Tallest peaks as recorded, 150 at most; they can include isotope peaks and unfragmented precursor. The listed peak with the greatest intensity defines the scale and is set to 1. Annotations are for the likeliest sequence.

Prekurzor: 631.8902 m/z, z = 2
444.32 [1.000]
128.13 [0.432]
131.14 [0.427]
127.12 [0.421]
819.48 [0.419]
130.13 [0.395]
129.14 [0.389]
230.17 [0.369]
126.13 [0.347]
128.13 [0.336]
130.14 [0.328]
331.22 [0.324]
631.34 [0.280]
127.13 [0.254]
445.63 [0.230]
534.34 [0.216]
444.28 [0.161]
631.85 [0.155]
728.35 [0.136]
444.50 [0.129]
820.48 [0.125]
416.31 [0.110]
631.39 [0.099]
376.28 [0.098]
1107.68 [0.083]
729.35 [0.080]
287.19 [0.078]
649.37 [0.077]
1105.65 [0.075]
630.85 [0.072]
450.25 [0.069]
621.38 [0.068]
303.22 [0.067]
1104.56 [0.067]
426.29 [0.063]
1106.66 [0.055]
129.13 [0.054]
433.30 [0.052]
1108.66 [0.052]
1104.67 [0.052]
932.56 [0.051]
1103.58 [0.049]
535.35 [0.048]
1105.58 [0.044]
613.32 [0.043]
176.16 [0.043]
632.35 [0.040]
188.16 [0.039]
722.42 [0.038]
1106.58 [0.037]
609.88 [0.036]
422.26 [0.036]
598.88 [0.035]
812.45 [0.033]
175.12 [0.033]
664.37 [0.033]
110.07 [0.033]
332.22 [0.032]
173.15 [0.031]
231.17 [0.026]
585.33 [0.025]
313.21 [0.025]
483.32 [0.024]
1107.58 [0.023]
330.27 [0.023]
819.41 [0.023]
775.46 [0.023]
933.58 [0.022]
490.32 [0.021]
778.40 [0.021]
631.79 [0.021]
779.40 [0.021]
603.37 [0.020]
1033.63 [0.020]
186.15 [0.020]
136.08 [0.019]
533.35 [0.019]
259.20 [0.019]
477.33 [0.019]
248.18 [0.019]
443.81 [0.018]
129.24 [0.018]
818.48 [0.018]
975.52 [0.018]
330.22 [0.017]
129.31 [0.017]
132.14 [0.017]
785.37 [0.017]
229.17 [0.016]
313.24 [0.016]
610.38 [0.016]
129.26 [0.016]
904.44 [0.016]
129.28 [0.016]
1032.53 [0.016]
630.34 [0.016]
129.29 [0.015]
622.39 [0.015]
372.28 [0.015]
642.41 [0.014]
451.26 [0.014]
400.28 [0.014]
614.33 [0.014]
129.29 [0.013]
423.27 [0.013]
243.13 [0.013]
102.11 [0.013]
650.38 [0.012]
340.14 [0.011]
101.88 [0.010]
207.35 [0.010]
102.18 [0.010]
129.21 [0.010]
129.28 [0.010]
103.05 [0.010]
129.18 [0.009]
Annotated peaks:
y1 376.28
y2 433.30
y3 534.34
y4 621.38
y5 722.42
y6 819.48
y7 932.56
b1 331.22
b4 642.41
b2-H2O 426.29
a1 303.22
a2 416.31
intact tag 230.17
reporter ion 126.13
reporter ion 127.12
reporter ion 127.13
reporter ion 128.13
reporter ion 128.13
reporter ion 129.13
reporter ion 129.14
reporter ion 130.13
reporter ion 130.14
reporter ion 131.14
reporter ion 13C 132.14
intact tag 13C 231.17
b1 13C 332.22
y3 13C 535.35
y6 13C 820.48
Shortlist:
- (+229.16)-TIPTSTGK(+229.16) 0.99
Modified residues: a TMT 6/10/11-plex tag on the N-terminus and a TMT 6/10/11-plex tag on K8
Chemical formula: C50[13C]8H101N11[15N]2O17
Mass error: +0.9 ppm
Intensity explained: 56%
Bond coverage: 7 of 7
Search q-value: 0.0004
Residues whose order the peaks leave open: none

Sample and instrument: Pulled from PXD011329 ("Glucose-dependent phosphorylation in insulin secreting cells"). Sample source (organism): Rattus norvegicus. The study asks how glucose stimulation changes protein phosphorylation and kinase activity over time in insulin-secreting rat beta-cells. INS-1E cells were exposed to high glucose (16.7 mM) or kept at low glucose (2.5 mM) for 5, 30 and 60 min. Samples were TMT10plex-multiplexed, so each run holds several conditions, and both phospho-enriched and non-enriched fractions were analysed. The proteins had been digested by trypsin. Analysis was carried out on LTQ Orbitrap Elite.